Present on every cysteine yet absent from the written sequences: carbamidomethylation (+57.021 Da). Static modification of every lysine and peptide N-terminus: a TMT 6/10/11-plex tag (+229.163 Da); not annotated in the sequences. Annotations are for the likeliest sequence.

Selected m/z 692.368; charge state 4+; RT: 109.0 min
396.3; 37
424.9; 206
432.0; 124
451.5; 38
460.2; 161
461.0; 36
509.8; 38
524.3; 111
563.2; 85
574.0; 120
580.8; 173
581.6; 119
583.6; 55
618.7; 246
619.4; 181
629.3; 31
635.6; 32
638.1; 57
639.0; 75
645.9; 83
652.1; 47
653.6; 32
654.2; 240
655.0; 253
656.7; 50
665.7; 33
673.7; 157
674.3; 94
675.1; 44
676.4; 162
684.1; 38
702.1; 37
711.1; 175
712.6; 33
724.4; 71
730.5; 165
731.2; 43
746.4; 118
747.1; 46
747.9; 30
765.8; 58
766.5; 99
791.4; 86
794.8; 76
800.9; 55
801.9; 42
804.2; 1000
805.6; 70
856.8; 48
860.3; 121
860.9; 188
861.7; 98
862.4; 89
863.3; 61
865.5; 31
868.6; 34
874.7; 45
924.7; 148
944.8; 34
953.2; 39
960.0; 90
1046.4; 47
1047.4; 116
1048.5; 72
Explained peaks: 424.9 y5(2+) | 460.2 y6(2+) or b7(2+) | 563.2 b3 | 674.3 b11(2+) | 676.4 b4 | 711.1 y11(2+) | 730.5 b12(2+) | 746.4 y12(2+) | 791.4 b5 | 804.2 y13(2+) | 860.9 y14(2+) | 862.4 b6 | 863.3 b6 iso1 | 924.7 y15(2+) or b16(2+) | 953.2 y16(2+) | 960.0 b17(2+) | 1047.4 b8 | 1048.5 b8 iso1
Suggested sequence: GEFIN[Deamidated]AGQIDALAAM[Oxidation]VADSNKR
Est. probability: 0.98
Runners-up: n/a
Modified residues: deamidation on N5 and oxidation on M15
Chemical formula: C113[13C]8H198N30[15N]2O39S
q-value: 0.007
Order not fixed by the main ion series: G1-F3, G7-Q8, A13-A17, D18-R22

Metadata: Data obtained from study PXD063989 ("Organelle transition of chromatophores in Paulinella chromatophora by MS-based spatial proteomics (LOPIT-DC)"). Material from Paulinella chromatophora was analysed. Sample details: material: cells; channels: 10 differential centrifugation fractions plus whole cell lysate. Protease for the digest: trypsin. Mass spectrometer: Orbitrap Fusion Lumos. Fragmentation method: CID. Low-resolution MS/MS; allow 0.5 m/z on fragment masses.